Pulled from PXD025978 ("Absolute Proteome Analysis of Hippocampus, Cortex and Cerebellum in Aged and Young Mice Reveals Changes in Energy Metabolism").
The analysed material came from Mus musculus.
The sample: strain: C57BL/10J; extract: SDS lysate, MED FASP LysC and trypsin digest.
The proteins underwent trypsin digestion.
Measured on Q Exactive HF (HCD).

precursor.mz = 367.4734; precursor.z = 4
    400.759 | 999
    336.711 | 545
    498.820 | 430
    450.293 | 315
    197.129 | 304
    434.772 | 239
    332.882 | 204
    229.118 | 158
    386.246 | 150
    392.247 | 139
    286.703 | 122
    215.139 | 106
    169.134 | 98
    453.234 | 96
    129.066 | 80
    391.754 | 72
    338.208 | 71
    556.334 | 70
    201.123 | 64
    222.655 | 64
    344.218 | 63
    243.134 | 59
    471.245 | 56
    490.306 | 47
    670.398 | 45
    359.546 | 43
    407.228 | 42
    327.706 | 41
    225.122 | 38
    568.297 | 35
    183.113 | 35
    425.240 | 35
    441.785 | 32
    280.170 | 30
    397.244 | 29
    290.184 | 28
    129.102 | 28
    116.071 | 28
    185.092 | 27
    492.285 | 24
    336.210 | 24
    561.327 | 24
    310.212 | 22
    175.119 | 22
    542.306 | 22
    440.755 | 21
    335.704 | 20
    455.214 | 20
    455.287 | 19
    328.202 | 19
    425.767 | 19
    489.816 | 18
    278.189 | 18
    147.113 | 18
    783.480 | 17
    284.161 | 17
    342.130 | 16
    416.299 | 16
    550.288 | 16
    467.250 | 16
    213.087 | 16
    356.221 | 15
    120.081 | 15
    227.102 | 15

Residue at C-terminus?
K, that is, lysine.

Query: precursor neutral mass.
1465.864 Da. Working: subtract the proton mass 1.00728 from the m/z, then multiply by 4.

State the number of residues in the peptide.
Length: 12 residues.

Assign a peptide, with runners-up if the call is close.
EIIDPVLDRIRK
Conf.: 99%

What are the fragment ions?
129.102 y1-H2O | 147.113 y1 | 169.134 PV-CO internal | 185.092 DP-CO internal | 197.129 PV internal | 201.123 ID-CO internal | 213.087 DP internal | 215.139 a2 | 225.122 b2-H2O | 229.118 ID internal | 243.134 b2 | 278.189 y4-NH3^2 | 286.703 y4^2 | 310.212 PVL internal | 332.882 y8^3 | 335.704 y5-NH3^2 | 338.208 b3-H2O | 344.218 y5^2 | 356.221 b3 | 391.754 y6-H2O^2 | 392.247 y6-NH3^2 | 400.759 y6^2 | 416.299 y3 | 425.240 IDPV internal | 450.293 y7^2 | 453.234 b4-H2O | 471.245 b4 | 489.816 y8-H2O^2 | 490.306 y8-NH3^2 | 498.820 y8^2 | 550.288 b5-H2O | 556.334 y9^2 | 568.297 b5 | 670.398 y5-NH3 | 783.480 y6-NH3

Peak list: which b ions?
b2, b3, b4 and b5.

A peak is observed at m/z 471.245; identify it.
For m/z 471.245, the assignment is b4: the first 4 residues (EIID), charge 1+.

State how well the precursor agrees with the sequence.
m/z (calc) = 367.4727; error = +1.9 ppm.